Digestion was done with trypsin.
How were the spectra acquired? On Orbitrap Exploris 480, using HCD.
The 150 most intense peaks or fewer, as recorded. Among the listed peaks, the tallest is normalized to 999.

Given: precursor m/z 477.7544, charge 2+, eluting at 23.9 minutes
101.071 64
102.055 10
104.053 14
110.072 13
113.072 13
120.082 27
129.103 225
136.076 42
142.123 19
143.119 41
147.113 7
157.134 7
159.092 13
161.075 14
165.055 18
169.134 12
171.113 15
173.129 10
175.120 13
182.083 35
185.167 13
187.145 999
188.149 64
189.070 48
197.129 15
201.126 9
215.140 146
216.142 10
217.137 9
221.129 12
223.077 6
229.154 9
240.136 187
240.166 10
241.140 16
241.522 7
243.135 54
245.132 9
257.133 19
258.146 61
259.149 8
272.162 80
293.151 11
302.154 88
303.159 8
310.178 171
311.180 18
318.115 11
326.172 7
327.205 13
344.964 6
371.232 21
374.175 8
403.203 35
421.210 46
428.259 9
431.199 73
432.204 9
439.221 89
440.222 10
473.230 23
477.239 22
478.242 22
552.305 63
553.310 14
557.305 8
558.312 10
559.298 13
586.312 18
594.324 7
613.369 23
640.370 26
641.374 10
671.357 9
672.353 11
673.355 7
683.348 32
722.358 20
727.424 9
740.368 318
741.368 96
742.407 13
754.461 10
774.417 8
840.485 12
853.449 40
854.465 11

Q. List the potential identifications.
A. TLGMIEKY
Confidence: confident, 99%

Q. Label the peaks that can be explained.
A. 182.083 y(1) | 310.178 y(2) | 439.221 y(3) | 552.305 y(4) | 683.348 y(5) | 740.368 y(6) | 853.449 y(7) | 215.140 b(2) | 272.162 b(3) | 403.203 b(4) | 293.151 y(2)-17 | 421.210 y(3)-18 | 722.358 y(6)-18 | 197.129 b(2)-18 | 187.145 a(2) | 143.119 LG-28 internal | 161.075 GM-28 internal | 171.113 LG internal | 189.070 GM internal | 217.137 MI-28 internal | 240.136 EK-18 internal | 243.135 IE internal | 245.132 MI internal | 258.146 EK internal | 302.154 LGM internal | 371.232 IEK internal | 374.175 MIE internal | 431.199 GMIE internal | 102.055 immonium E | 104.053 immonium M | 136.076 immonium Y | 188.149 a(2) isotope | 216.142 b(2) isotope | 241.140 EK-18 internal isotope | 259.149 EK internal isotope | 303.159 LGM internal isotope | 311.180 y(2) isotope | 432.204 GMIE internal isotope | 440.222 y(3) isotope | 553.310 y(4) isotope | 741.368 y(6) isotope

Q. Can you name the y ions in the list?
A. y1, y2, y3, y4, y5, y6 and y7.

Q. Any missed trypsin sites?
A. 1 missed, following K7.

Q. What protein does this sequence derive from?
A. Methionine--tRNA ligase (metG, A0A6N7IUB2, Desulfofundulus thermobenzoicus), residues 359 to 366; it is shared, with other genes numbering 1.